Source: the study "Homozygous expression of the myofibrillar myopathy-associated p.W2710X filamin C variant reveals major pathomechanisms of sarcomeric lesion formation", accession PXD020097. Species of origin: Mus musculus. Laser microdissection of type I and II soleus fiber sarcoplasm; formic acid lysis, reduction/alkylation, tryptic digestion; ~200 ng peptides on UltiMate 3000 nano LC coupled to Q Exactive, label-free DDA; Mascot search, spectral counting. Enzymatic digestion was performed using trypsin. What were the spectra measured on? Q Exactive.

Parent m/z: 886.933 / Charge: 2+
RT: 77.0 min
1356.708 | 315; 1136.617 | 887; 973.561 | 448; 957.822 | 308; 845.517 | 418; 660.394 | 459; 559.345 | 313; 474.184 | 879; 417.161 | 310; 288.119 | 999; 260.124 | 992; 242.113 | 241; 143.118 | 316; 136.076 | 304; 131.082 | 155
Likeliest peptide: [Carbamidomethyl]-TEEGYYEAITAVELK
Probability correct: 65%
Lower-ranked matches: TE[Carbamidomethyl]EGYYEAITAVELK (5%)
Observed mass: 1771.851 Da
Assigned peaks for the first candidate: 288.12: b(2); 260.12: a(2); 1136.62: y(10); 474.18: b(4); 660.39: y(6); 973.56: y(9); 1356.71: y(12); 559.35: y(5); 417.16: b(3); 136.08: imm(Y); 131.08: a(1)